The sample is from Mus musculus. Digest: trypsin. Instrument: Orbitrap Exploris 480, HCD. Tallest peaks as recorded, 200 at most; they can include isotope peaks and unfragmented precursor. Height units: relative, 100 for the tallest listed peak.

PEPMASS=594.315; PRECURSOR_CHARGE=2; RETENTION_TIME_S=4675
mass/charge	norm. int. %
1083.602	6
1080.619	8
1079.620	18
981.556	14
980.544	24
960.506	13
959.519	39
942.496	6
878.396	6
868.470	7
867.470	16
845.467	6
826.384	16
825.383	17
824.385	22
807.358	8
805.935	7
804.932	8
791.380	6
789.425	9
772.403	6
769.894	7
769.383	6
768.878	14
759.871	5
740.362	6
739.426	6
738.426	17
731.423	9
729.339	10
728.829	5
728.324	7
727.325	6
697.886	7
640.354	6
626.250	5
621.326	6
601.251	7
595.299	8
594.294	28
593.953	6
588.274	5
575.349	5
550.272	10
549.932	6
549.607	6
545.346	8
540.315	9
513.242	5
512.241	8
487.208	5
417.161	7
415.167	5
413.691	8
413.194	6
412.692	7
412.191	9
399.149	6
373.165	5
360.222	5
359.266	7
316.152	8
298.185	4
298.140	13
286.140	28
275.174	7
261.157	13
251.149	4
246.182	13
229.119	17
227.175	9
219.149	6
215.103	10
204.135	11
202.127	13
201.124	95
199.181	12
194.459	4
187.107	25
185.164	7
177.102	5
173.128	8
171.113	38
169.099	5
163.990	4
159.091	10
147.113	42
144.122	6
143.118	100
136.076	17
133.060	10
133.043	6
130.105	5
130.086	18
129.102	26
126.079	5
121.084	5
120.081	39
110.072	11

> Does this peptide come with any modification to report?
None to report.

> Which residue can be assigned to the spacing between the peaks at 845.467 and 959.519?
Between the peaks lies a gap of 114.052, matching asparagine (N), for which the residue mass is 114.043.

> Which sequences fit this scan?
#1 DINNWWIVK	confident, 99%

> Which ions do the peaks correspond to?
y_1 = 147.113, y_2 = 246.182, y_3 = 359.266, y_4 = 545.346, y_5 = 731.423, y_6 = 845.467, y_7 = 959.519, b_2 = 229.119, y_1-H2O = 129.102, y_1-NH3 = 130.086, a_2 = 201.124, internal NWW = 487.208, internal NNWW = 601.251, imm(W) = 159.091, y_1-H2O 13C = 130.105, a_2 13C = 202.127
Probably mixed in: GLDVDSLVIEHIQVNK (3+, m/z 593.66): b_2 = 171.113, y_2 = 261.157, b_3 = 286.140, y_6 = 738.426, y_7 = 867.470, y_9 = 1079.620